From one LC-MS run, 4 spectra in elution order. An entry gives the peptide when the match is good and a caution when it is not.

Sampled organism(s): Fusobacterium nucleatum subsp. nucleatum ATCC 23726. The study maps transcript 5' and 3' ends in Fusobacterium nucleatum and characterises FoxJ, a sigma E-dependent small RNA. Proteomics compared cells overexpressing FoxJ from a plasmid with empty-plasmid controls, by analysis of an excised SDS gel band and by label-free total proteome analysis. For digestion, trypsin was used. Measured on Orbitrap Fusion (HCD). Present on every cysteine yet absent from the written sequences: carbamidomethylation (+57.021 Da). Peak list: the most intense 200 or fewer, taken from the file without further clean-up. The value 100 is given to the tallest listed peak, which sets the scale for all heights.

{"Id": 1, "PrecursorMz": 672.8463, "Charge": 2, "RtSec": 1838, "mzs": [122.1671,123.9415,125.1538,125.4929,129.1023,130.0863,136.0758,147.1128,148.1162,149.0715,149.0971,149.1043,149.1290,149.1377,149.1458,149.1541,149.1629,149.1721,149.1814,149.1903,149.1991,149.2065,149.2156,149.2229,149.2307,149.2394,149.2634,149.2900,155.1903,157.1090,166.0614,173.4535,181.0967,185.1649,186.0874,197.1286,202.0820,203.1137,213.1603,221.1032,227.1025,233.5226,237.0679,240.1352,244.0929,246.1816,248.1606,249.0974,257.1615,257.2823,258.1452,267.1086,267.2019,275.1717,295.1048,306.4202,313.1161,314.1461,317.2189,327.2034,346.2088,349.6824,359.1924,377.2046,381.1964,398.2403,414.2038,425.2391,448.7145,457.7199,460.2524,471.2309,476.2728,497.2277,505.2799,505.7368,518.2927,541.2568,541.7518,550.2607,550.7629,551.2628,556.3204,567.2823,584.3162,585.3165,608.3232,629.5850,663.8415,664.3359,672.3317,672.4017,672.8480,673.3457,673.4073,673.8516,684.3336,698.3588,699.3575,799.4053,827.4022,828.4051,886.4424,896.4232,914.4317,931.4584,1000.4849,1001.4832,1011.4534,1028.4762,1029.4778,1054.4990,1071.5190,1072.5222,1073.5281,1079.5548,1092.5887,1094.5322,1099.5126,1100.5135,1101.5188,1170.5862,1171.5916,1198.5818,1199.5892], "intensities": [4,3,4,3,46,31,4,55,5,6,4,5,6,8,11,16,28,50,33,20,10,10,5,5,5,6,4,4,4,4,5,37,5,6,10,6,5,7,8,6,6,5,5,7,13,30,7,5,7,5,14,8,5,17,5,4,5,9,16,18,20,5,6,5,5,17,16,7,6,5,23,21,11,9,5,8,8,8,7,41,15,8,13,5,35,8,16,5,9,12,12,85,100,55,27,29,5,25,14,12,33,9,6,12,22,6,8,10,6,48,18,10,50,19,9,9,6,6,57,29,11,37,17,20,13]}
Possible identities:
#1 RGEQINESNAVK: very strong, 99%
Marked peaks: y1-H2O at 129.1023; y1-NH3 at 130.0863; y1 at 147.1128; y1 isotope at 148.1162; int NA at 186.0874; int SN at 202.0820; int NE at 244.0929; y2 at 246.1816; y3 at 317.2189; b6++ at 349.6824; y7++ at 381.1964; b7++ at 414.2038; b8-H2O++ at 448.7145; b8++ at 457.7199; b4 at 471.2309; b9-H2O++ at 505.7368; y5 at 518.2927; b10-H2O++ at 541.2568; b10-NH3++ at 541.7518; b10++ at 550.2607; b10++ isotope at 550.7629; b10++ 2nd isotope at 551.2628; a5 at 556.3204; b5 at 584.3162; b5 isotope at 585.3165; precursor-H2O++ at 663.8415; precursor-NH3++ at 664.3359; precursor++ at 672.8480; precursor++ isotope at 673.3457; precursor++ 2nd isotope at 673.8516; b6 at 698.3588; b6 isotope at 699.3575; a7 at 799.4053; b7 at 827.4022; b7 isotope at 828.4051; a8 at 886.4424; b8-H2O at 896.4232; b8 at 914.4317; a9 at 1000.4849; b9-NH3 at 1011.4534; b9 at 1028.4762; b9 isotope at 1029.4778; a10 at 1071.5190; a10 isotope at 1072.5222; a10 2nd isotope at 1073.5281; b10 at 1099.5126; b10 isotope at 1100.5135; b10 2nd isotope at 1101.5188; y11-H2O at 1170.5862; y11-H2O isotope at 1171.5916; b11 at 1198.5818; b11 isotope at 1199.5892

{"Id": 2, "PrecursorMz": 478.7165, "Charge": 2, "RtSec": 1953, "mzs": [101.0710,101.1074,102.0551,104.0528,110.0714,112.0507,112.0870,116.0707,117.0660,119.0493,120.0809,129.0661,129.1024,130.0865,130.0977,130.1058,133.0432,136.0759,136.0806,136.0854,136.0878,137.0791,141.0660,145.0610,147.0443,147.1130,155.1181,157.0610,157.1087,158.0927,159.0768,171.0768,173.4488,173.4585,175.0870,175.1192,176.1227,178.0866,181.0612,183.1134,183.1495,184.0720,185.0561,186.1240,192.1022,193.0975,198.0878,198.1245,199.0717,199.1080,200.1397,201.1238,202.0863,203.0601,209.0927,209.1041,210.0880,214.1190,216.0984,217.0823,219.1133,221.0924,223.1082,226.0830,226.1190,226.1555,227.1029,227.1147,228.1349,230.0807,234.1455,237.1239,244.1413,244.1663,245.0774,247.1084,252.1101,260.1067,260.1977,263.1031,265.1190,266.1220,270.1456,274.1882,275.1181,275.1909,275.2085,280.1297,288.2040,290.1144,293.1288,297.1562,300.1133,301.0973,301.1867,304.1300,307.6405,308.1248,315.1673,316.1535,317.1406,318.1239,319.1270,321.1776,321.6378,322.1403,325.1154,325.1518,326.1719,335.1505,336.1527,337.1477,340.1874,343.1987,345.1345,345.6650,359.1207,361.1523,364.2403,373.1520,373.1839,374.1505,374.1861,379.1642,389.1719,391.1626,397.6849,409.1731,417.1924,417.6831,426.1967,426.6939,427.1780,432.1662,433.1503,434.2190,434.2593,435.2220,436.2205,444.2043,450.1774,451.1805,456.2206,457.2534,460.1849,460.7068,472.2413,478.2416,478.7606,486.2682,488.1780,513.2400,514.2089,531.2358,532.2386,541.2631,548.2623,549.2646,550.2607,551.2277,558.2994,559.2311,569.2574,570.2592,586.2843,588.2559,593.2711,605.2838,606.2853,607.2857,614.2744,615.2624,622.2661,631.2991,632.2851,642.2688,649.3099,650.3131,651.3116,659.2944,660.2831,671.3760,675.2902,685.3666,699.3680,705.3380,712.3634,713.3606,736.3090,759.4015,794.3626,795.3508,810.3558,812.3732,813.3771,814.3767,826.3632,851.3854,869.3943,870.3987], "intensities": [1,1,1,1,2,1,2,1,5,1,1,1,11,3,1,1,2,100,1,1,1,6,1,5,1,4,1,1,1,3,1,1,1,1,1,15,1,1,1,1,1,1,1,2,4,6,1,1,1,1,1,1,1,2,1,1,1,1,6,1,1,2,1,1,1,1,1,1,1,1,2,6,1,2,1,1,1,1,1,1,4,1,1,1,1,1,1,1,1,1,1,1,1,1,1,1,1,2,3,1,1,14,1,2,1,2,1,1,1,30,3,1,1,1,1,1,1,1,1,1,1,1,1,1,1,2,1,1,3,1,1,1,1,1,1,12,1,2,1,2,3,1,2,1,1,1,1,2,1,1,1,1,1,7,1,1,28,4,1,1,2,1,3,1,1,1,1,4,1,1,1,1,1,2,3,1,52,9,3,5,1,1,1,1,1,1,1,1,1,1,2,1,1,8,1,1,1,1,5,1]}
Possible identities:
#1 SGYTNVCR: very strong, 99%
Marked peaks: imm. R-NH3 at 112.0870; a2 at 117.0660; imm. C(cam) at 133.0432; imm. Y at 136.0759; b2 at 145.0610; y1-H2O at 157.1087; y1-NH3 at 158.0927; y1 at 175.1192; y1 isotope at 176.1227; int NV-CO at 186.1240; int GY-CO at 193.0975; int TN-H2O at 198.0878; int NV at 214.1190; int TN at 216.0984; int GY at 221.0924; int YT-CO at 237.1239; int YT-H2O at 247.1084; int VC at 260.1067; int YT at 265.1190; int YT isotope at 266.1220; a3 at 280.1297; b3-H2O at 290.1144; int TNV-H2O at 297.1562; int GYT-H2O at 304.1300; b3 at 308.1248; int TNV at 315.1673; y5-H2O++ at 316.1535; y2-H2O at 317.1406; y2-NH3 at 318.1239; y2-NH3 isotope at 319.1270; int GYT at 322.1403; y2 at 335.1505; y2 isotope at 336.1527; int YTN-H2O at 361.1523; int NVC at 374.1505; int YTN at 379.1642; b4-H2O at 391.1626; y6-H2O++ at 397.6849; b4 at 409.1731; y3-NH3 at 417.1924; y7-H2O++ at 426.1967; y3 at 434.2190; y3 isotope at 435.2220; y4-NH3 at 531.2358; y4-NH3 isotope at 532.2386; y4 at 548.2623; y4 isotope at 549.2646; y5-H2O at 631.2991; y5-NH3 at 632.2851; y5 at 649.3099; y5 isotope at 650.3131; y5 2nd isotope at 651.3116; y6-H2O at 794.3626; y6-NH3 at 795.3508; y6 at 812.3732; y6 isotope at 813.3771; y6 2nd isotope at 814.3767; y7-H2O at 851.3854; y7 at 869.3943; y7 isotope at 870.3987

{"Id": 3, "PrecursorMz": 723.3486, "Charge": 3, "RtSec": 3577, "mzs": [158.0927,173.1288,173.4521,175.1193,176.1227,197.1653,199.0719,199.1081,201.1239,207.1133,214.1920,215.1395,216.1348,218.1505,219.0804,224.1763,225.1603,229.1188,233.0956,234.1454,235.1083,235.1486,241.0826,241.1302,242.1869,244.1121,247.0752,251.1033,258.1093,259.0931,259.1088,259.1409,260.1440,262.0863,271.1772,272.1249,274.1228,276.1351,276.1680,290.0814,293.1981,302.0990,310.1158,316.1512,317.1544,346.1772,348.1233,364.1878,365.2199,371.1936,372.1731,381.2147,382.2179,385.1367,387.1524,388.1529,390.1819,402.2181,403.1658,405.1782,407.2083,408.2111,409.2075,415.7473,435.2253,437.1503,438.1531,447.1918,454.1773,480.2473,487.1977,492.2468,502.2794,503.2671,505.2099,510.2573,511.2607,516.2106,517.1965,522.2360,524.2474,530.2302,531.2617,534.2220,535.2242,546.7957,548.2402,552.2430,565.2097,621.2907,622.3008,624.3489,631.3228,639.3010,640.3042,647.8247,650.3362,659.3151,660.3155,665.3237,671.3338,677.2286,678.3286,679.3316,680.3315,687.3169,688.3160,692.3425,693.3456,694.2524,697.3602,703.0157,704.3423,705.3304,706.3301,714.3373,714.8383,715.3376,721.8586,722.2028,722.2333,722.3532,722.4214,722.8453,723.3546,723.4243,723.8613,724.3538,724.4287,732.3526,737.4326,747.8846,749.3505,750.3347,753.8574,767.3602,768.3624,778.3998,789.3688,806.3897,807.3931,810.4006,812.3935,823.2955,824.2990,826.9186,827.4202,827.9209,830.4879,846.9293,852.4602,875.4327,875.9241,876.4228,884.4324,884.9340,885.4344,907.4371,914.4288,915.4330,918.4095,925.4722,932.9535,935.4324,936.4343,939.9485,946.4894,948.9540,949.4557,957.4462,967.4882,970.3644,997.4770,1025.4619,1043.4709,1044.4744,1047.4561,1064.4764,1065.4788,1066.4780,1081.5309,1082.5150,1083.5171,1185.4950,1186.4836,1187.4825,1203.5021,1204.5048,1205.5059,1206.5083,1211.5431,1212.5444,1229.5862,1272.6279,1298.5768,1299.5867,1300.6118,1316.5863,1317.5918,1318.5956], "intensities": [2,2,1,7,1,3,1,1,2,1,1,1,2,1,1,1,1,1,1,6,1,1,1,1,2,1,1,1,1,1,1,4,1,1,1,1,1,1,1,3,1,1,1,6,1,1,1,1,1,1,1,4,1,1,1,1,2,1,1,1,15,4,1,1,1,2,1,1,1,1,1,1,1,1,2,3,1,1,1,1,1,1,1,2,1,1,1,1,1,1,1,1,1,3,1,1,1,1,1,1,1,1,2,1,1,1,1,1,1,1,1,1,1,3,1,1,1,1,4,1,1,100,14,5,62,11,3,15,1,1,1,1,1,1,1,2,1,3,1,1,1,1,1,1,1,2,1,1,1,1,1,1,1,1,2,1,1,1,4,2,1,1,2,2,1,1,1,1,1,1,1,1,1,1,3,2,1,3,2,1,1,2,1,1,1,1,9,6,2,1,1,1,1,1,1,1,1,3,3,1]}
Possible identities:
#1 GDVEN(deam)GTTVSDFDKEEIRR: moderate, 70%
Marked peaks: y1-NH3 at 158.0927; y1 at 175.1193; y1 isotope at 176.1227; b3 at 272.1249; y6++ at 415.7473; y8++ at 546.7957; y10++ at 647.8247; y11++ at 697.3602; y12++ at 747.8846; y14++ at 826.9186; y14++ isotope at 827.4202; y14++ 2nd isotope at 827.9209; y6 at 830.4879; y15-H2O++ at 875.4327; y15++ at 884.4324; y15++ isotope at 884.9340; y15++ 2nd isotope at 885.4344; y16-H2O++ at 939.9485; y16++ at 948.9540; y16++ isotope at 949.4557

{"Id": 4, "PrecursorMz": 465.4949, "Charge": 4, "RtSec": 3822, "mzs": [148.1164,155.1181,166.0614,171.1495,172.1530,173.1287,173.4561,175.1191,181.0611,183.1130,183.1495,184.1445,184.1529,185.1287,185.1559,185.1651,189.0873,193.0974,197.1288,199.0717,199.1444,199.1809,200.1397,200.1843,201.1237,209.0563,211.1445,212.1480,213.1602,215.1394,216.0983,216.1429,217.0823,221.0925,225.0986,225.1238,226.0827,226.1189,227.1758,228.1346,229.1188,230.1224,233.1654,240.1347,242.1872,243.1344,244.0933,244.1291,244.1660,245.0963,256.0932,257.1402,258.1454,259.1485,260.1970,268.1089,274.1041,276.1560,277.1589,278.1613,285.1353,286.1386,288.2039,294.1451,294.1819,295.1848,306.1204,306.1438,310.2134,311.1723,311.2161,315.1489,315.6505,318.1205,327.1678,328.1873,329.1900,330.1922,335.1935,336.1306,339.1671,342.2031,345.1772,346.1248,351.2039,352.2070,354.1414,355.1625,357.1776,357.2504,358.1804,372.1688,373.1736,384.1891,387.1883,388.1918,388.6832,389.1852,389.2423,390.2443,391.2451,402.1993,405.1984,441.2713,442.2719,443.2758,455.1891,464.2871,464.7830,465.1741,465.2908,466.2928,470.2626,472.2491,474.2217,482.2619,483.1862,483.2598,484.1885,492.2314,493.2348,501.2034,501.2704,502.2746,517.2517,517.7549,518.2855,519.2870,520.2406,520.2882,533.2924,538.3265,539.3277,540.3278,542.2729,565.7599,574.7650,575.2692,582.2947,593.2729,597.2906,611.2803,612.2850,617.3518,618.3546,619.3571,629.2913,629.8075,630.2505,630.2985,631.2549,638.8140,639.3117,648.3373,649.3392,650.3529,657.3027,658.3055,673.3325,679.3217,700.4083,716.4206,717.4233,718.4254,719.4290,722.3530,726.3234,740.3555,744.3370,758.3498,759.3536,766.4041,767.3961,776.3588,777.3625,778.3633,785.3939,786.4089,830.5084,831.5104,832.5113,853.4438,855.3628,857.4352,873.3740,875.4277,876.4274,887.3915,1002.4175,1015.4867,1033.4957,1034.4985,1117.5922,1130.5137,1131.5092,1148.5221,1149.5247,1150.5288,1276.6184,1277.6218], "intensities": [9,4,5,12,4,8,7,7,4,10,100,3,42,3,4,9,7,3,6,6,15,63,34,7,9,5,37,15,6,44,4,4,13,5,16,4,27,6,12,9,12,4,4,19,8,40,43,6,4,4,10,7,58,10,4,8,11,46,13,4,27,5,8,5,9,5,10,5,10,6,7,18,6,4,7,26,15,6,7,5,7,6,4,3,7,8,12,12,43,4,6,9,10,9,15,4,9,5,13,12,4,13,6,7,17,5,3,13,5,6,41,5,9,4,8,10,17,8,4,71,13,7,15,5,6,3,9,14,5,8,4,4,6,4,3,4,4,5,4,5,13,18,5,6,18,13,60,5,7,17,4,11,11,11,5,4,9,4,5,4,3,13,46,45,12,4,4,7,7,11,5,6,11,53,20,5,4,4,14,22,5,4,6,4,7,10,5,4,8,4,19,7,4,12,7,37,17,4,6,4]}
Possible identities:
#1 LLENIKN(deam)GTVFHSEEK: strong, 90%
Marked peaks: a2 at 199.1809; a2 isotope at 200.1843; b2 at 227.1758; int N(deam)GT-H2O at 256.0932; y2-H2O at 258.1454; y2-H2O isotope at 259.1485; int N(deam)GT at 274.1041; y2 at 276.1560; y2 isotope at 277.1589; y2 2nd isotope at 278.1613; y5-H2O++ at 306.1438; y5++ at 315.1489; y5++ isotope at 315.6505; int HSE-H2O at 336.1306; int LEN-H2O at 339.1671; int SEE at 346.1248; int HSE at 354.1414; int LEN at 357.1776; int LEN isotope at 358.1804; int FHS at 372.1688; int N(deam)GTV at 373.1736; y3-H2O at 387.1883; y3-H2O isotope at 388.1918; y6++ at 388.6832; y6++ isotope at 389.1852; int KN(deam)GT at 402.1993; y3 at 405.1984; b4 at 470.2626; y4-H2O at 474.2217; int HSEE at 483.1862; int HSEE isotope at 484.1885; y4 at 492.2314; y4 isotope at 493.2348; y9++ at 517.2517; y9++ isotope at 517.7549; y10-H2O++ at 565.7599; y10++ at 574.7650; y10++ isotope at 575.2692; y5-H2O at 611.2803; y5-H2O isotope at 612.2850; y5 at 629.2913; y11-H2O++ at 629.8075; y5 isotope at 630.2985; y11++ at 638.8140; y11++ isotope at 639.3117; y6-H2O at 758.3498; y6-H2O isotope at 759.3536; y6 at 776.3588; y6 isotope at 777.3625; y6 2nd isotope at 778.3633; y7 at 875.4277; y7 isotope at 876.4274; y9-H2O at 1015.4867; y9 at 1033.4957; y9 isotope at 1034.4985; y10-H2O at 1130.5137; y10-H2O isotope at 1131.5092; y10 at 1148.5221; y10 isotope at 1149.5247; y10 2nd isotope at 1150.5288; y11 at 1276.6184; y11 isotope at 1277.6218